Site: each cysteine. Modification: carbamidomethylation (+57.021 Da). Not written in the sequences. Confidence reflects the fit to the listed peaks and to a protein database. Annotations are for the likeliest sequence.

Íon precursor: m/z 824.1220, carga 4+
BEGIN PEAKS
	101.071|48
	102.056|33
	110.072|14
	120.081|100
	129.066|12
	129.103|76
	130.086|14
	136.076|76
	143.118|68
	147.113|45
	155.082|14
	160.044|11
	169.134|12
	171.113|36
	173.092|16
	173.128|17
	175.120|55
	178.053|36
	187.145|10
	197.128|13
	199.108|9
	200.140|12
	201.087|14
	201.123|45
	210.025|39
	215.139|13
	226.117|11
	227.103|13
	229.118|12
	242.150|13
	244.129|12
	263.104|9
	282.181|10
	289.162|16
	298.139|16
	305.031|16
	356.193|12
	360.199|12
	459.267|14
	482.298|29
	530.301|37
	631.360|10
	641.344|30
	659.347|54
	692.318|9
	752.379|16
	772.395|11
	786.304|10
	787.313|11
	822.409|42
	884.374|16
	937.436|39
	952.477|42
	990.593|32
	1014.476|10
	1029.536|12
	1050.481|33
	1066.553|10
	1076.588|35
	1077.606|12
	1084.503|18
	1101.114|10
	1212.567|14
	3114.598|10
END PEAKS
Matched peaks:
m/z 101.071: imm Q
m/z 102.056: imm E
m/z 120.081: imm F
m/z 136.076: imm Y
m/z 173.092: a2
m/z 175.120: y1
m/z 201.087: b2
m/z 242.150: internal-AVA
m/z 289.162: y2
m/z 298.139: b3
m/z 356.193: internal-AVAN
m/z 360.199: y3
m/z 459.267: y4
m/z 530.301: y5
m/z 659.347: y6
m/z 752.379: y13-H2O++
m/z 822.409: y7
m/z 937.436: y8
m/z 1084.503: y9
m/z 1212.567: y10
Best candidate: AEPEAGEEQAGDDRDSGGPVLQFDYEAVANR via the M+1 peak
Estimated confidence: highly likely, 90%
Also possible: -
Mods: none
Formula: C137H206N40O55
Cleavages seen: 12 of 30
Source protein: Ribosomal RNA processing protein 1 homolog A (RRP1, P56182)
Residues the ladder does not order: A1-E2, E4-L21

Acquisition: Sample: Homo sapiens. The sample: material: colon tissue; method: LC-MS/MS, Q Exactive HF. Proteolysis was carried out with trypsin. Peptide fragmentation: HCD.